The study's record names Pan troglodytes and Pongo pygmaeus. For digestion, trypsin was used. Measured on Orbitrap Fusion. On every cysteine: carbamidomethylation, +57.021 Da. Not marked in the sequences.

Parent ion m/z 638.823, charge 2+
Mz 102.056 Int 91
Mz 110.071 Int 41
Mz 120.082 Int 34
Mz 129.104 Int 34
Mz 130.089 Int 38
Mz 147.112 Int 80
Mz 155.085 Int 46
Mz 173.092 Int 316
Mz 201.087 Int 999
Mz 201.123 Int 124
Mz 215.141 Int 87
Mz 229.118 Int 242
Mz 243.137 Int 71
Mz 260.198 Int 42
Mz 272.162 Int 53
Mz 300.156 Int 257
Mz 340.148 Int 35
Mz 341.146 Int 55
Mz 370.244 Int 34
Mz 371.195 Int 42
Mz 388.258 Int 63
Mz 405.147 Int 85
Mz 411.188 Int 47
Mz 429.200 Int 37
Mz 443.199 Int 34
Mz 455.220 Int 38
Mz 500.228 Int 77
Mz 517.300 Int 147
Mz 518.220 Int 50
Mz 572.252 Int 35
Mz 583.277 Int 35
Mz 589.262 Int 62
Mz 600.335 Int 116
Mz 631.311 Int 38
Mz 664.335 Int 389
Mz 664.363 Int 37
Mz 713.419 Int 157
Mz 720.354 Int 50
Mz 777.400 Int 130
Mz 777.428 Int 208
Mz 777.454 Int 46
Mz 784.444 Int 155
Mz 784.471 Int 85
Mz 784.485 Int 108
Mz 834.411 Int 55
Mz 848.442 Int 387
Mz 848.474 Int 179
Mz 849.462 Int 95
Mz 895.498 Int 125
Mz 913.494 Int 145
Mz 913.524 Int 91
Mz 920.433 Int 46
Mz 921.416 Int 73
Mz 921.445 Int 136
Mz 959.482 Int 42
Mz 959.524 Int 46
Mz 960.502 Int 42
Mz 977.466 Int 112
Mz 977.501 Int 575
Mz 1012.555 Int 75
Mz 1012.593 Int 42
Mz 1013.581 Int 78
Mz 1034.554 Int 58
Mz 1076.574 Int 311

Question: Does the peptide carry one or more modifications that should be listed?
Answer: Yes, the peptide bears oxidation on M7.

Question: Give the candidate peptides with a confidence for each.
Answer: AEVEAIM[Oxidation]EQLK
How sure: 99%

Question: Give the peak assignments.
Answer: 201.087 -> b2 | 977.501 -> y8 | 664.335 -> y5 | 173.092 -> a2 | 1076.574 -> y9 | 300.156 -> b3 | 229.118 -> int(EV) | 777.428 -> y6 | 713.419 -> y6-CH4SO | 517.300 -> y4 | 201.123 -> int(EV-CO) | 600.335 -> y5-CH4SO | 102.056 -> imm. E | 405.147 -> int(M[Oxidation]EQ) | 147.112 -> y1 | 500.228 -> b5 | 388.258 -> y3 | 272.162 -> a3 | 411.188 -> b4-H2O | 260.198 -> y2 | 371.195 -> int(EQL) | 959.482 -> y8-H2O | 429.200 -> b4 | 370.244 -> y3-H2O | 129.104 -> y1-H2O

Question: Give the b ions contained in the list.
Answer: b2, b3, b4 and b5.

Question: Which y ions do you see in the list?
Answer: y1, y2, y3, y4, y5, y6, y8 and y9.

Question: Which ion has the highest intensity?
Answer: The peak at m/z 201.087 comes from b2, that is, the first 2 residues (AE), charge 1+.